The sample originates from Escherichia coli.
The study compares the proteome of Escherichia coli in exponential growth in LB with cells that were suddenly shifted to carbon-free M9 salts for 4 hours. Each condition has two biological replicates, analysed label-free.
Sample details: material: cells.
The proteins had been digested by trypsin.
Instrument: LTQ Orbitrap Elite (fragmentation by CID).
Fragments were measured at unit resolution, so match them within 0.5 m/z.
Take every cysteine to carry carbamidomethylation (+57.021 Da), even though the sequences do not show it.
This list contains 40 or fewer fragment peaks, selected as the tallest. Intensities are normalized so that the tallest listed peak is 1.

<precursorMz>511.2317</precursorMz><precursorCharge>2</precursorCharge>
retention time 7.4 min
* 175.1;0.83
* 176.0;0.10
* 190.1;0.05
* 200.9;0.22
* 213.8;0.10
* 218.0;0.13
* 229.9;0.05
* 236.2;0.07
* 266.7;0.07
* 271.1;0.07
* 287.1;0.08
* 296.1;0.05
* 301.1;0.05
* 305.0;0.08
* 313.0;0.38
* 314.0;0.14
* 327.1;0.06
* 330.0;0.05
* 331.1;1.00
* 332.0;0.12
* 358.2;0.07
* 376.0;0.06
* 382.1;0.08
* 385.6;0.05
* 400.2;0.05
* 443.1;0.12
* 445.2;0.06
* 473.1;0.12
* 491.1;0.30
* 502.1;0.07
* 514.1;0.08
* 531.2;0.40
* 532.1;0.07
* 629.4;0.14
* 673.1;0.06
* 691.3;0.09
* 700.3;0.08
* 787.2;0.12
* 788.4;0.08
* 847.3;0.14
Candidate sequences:
1. GCSADAERR, 99%
Mods: only the fixed ones
Calculated mass: 1020.4407 Da
Mass error: +8.0 ppm
Bond coverage: 6 of 8
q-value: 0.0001
Protein match: Valine--tRNA ligase (valS, Q8XCB3)
Residues: 828-836
Protein's organism: Escherichia coli
Measured neutral mass: 1020.449 Da
Peak assignments:
* 175.1 = y1
* 331.1 = y2
* 531.2 = y4
* 218.0 = b2
* 305.0 = b3
* 376.0 = b4
* 491.1 = b5
* 691.3 = b7
* 847.3 = b8
* 443.1 = y3-NH3
* 700.3 = y6-NH3
* 287.1 = b3-H2O
* 358.2 = b4-H2O
* 473.1 = b5-H2O
* 673.1 = b7-H2O
* 190.1 = a2
* 502.1 = prec-H2O^2
* 532.1 = y4 13C